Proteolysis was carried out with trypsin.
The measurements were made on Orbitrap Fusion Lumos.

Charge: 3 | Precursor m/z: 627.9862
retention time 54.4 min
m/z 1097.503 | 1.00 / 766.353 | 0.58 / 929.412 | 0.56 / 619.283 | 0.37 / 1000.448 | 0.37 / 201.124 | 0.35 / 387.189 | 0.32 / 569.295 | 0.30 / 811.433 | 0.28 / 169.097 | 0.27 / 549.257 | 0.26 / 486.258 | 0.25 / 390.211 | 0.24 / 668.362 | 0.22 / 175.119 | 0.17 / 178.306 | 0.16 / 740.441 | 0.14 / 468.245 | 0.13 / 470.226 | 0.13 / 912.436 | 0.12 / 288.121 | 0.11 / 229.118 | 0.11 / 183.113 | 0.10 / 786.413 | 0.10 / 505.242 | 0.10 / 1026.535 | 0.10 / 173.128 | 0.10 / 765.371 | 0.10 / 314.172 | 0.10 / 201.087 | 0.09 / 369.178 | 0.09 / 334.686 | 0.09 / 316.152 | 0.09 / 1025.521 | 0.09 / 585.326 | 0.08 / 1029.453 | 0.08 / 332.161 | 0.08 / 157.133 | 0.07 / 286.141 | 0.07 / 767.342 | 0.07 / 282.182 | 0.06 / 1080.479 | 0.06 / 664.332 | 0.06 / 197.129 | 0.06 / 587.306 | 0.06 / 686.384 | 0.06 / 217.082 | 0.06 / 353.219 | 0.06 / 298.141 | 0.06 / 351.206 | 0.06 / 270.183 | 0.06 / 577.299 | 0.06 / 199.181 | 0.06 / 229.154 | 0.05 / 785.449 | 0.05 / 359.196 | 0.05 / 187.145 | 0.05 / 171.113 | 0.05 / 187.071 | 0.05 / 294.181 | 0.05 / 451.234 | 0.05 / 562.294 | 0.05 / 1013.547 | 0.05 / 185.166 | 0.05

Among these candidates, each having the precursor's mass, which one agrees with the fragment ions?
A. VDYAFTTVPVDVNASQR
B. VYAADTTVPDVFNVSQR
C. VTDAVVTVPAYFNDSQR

Final answer: C, VTDAVVTVPAYFNDSQR. For the b and y ions, the match counts are 2 for A, 2 for B and 16 for C.

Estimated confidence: 99%
Fragment ions:
y1+ 175.12
y3+ 390.21
y4+ 505.24
y5+ 619.28
y6+ 766.35
y7+ 929.41
y8+ 1000.45
y9+ 1097.50
y9++ 549.26
b2+ 201.12
b3+ 316.15
b4+ 387.19
b5+ 486.26
b6+ 585.33
b7+ 686.38
b8+ 785.45
y9-NH3+ 1080.48
b2-H2O+ 183.11
b3-H2O+ 298.14
b4-H2O+ 369.18
b5-H2O+ 468.25
b7-H2O+ 668.36
a2+ 173.13
a4+ 359.20
int PA 169.10
int AV 171.11
int DA 187.07
int VP 197.13
int TD 217.08
int AVV 270.18
int DAV 286.14
int TDA 288.12
int PAY 332.16